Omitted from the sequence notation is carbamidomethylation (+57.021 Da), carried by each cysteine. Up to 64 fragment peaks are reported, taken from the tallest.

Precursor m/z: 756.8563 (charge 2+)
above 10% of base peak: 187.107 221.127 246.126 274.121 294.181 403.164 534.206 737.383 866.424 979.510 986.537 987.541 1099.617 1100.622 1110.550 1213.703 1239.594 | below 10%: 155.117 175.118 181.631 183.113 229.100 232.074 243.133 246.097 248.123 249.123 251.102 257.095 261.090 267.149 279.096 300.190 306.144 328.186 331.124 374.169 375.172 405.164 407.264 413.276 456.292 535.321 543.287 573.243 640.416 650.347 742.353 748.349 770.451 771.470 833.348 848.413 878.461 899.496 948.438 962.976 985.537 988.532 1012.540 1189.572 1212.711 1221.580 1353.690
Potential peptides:
#1 CLEMLESDQIFK 99%
Mods: only the fixed ones
Monoisotopic mass: 1511.7000 Da
Precursor mass error: -1.3 ppm
Share of listed intensity explained: 60%
Taxon: Saccharomyces cerevisiae
Identified fragments: 294.181: y2, 407.264: y3, 535.321: y4, 650.347: y5, 737.383: y6, 866.424: y7, 979.510: y8, 1110.550: y9, 1239.594: y10, 274.121: b2, 403.164: b3, 534.206: b4, 848.413: y7-H2O, 1221.580: y10-H2O, 246.126: a2, 375.172: a3, 748.349: parent-NH3 2+, 243.133: internal LE, 261.090: internal EM, 331.124: internal SDQ

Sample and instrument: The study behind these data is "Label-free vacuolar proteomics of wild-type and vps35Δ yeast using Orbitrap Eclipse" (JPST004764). The sample material stems from Saccharomyces cerevisiae. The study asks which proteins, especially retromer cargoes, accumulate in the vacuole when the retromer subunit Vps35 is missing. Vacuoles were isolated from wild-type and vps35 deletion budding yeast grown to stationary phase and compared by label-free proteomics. Sample details: strain: BY4741; material: isolated vacuoles; genotype: vps35 deletion; time: stationary phase. Proteolytic enzyme: trypsin. Precursors were fragmented using HCD; instrument: Orbitrap Eclipse.